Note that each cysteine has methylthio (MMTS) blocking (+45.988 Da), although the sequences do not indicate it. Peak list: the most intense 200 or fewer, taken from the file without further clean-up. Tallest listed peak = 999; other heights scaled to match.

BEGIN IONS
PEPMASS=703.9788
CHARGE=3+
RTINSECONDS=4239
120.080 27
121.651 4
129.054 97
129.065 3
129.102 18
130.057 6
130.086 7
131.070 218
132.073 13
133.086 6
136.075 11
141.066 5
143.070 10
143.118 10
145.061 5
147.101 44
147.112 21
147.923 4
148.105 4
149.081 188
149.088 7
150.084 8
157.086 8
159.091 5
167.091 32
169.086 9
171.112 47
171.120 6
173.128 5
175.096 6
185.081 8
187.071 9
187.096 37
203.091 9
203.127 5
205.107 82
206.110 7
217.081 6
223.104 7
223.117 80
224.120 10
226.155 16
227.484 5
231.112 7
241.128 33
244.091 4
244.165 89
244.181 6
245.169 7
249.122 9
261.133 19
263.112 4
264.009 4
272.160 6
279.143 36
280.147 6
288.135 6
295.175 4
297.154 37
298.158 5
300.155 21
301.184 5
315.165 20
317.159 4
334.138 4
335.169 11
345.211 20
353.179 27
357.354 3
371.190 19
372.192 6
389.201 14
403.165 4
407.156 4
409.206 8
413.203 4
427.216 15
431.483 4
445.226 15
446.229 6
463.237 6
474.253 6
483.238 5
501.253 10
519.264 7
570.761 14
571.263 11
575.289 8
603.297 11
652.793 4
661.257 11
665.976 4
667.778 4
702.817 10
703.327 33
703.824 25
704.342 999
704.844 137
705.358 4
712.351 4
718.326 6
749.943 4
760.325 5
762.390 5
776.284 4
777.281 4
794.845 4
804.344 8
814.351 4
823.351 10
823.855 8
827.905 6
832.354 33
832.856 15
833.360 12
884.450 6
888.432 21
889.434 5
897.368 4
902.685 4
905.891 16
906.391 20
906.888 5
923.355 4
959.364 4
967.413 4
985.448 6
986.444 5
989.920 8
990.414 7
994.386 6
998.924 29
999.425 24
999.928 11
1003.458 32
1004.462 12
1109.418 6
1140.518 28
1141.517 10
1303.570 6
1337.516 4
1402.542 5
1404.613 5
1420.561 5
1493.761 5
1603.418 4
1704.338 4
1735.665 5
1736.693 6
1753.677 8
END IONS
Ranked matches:
1. IGEFGSDTYHN[Deamidated]GLDEETPK: 99%
PTMs: deamidation on N11
Chemical formula: C91H132N22O36
Error: -1.4 ppm
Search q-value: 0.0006
Source protein: protein-histidine N-methyltransferase (Mp_7g19620, A0AAF6C1H8)
Neutral mass: 2108.915 Da
Ion assignments:
mz,ion
120.08,immonium F
129.10,y1-H2O
130.09,y1-NH3
136.08,immonium Y
143.12,a2
147.11,y1
171.11,b2
226.16,y2-H2O
244.17,y2
245.17,y2 iso1
272.16,a3
300.16,b3
334.14,GEF internal
345.21,y3
407.16,FGSD internal
474.25,y4
570.76,y10(2+)
571.26,y10(2+) iso1
603.30,y5
718.33,y6
760.33,y13(2+)
794.85,y14-H2O(2+)
823.35,y15-H2O(2+)
823.86,y15-H2O(2+) iso1
832.35,y15(2+)
832.86,y15(2+) iso1
833.36,y15(2+) iso2
888.43,y8
889.43,y8 iso1
897.37,y16-NH3(2+)
905.89,y16(2+)
906.39,y16(2+) iso1
906.89,y16(2+) iso2
985.45,y9-H2O
986.44,y9-H2O iso1
989.92,y18-H2O(2+)
990.41,y18-H2O(2+) iso1
998.92,y18(2+)
999.43,y18(2+) iso1
999.93,y18(2+) iso2
1003.46,y9
1004.46,y9 iso1
1140.52,y10
1141.52,y10 iso1
1303.57,y11
1404.61,y12

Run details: Sample source (organism): Marchantia polymorpha. Proteins were proteolysed with trypsin. Data were collected with HCD fragmentation on Orbitrap Exploris 480.